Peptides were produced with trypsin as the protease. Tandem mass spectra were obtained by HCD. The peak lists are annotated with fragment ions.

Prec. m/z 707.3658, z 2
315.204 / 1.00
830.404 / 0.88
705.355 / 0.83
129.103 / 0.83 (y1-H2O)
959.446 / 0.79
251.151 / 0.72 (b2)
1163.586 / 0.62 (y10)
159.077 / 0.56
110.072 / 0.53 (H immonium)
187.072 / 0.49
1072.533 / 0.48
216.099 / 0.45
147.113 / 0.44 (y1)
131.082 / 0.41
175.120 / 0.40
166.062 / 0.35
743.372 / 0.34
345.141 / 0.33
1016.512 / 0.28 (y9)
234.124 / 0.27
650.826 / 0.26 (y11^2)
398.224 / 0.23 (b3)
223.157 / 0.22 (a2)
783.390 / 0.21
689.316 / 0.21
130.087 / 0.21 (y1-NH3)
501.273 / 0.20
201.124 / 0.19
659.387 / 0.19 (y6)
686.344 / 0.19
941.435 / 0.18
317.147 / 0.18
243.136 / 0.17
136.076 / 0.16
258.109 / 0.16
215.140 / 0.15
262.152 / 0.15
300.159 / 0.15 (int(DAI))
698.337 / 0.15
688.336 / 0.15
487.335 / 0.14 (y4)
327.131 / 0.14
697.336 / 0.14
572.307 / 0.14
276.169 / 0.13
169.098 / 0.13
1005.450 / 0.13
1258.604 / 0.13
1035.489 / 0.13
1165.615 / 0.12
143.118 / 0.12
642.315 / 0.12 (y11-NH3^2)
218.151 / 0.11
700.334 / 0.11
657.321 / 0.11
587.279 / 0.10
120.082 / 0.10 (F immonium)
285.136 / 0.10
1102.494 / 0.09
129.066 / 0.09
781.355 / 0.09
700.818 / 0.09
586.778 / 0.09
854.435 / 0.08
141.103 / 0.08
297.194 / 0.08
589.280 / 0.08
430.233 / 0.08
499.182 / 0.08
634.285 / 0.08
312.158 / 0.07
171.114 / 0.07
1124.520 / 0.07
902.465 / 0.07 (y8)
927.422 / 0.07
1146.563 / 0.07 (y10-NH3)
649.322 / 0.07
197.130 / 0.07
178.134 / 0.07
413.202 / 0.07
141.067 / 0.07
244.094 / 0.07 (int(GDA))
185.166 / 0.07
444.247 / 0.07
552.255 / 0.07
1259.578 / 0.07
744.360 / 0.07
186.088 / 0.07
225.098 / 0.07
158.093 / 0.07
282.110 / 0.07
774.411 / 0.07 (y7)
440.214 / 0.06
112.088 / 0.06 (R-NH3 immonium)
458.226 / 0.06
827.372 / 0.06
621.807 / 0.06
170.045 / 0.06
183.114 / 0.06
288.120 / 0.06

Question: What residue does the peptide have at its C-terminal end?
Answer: K = lysine.

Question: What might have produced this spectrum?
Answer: LHFNQDGDAIRK
Posterior probability: 0.99

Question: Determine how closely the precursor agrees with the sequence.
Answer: The calculated m/z equals 707.3653; accordingly, the error equals +0.7 ppm.

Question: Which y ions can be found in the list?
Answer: y1, y4, y6, y7, y8, y9, y10 and y11.